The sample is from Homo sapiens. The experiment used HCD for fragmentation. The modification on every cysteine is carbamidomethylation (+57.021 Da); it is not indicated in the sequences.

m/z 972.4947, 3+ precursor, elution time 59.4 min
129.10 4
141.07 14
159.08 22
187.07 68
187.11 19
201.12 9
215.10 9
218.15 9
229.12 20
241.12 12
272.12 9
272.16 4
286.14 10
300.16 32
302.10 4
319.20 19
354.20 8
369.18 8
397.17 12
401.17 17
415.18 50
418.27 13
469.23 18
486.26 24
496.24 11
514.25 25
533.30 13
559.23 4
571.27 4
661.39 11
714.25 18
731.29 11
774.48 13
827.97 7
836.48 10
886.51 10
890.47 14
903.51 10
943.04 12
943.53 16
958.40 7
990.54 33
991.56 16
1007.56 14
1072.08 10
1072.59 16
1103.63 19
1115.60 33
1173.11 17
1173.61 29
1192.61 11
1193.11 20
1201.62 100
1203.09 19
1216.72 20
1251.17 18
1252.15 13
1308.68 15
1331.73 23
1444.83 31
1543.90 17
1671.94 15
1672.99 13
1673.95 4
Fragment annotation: 218.15 = y2+; 319.20 = y3+; 418.27 = y4+; 533.30 = y5+; 661.39 = y6+; 774.48 = y7+; 903.51 = y8+; 990.54 = y9+; 1103.63 = y10+; 1216.72 = y11+; 1331.73 = y12+; 1444.83 = y13+; 1543.90 = y14+; 1671.94 = y15+; 836.48 = y15++; 943.04 = y17++; 1007.56 = y18++; 1072.08 = y19++; 1115.60 = y20++; 1173.11 = y21++; 1201.62 = y22++; 1251.17 = y23++; 1308.68 = y24++; 187.07 = b2+; 300.16 = b3+; 415.18 = b4+; 514.25 = b5+; 571.27 = b6+; 129.10 = y1-H2O+; 201.12 = y2-NH3+; 827.97 = y15-NH3++; 1192.61 = y22-H2O++; 1193.11 = y22-NH3++; 397.17 = b4-H2O+; 496.24 = b5-H2O+; 159.08 = a2+; 272.16 = a3+; 486.26 = a5+; 187.11 = internal DV-CO; 215.10 = internal DV; 229.12 = internal LD; 272.12 = internal DVG; 943.53 = y17++ isotope; 1072.59 = y19++ isotope; 1173.61 = y21++ isotope
Proposed peptide: GELDVGDSEENVQVLDLLSELKDVTAK, 0.99
Elemental formula: C124H207N31O49
Error: -1.2 ppm
Matched intensity: 80%
Residues the ladder does not order: G1-E2, N11-V12, A26-K27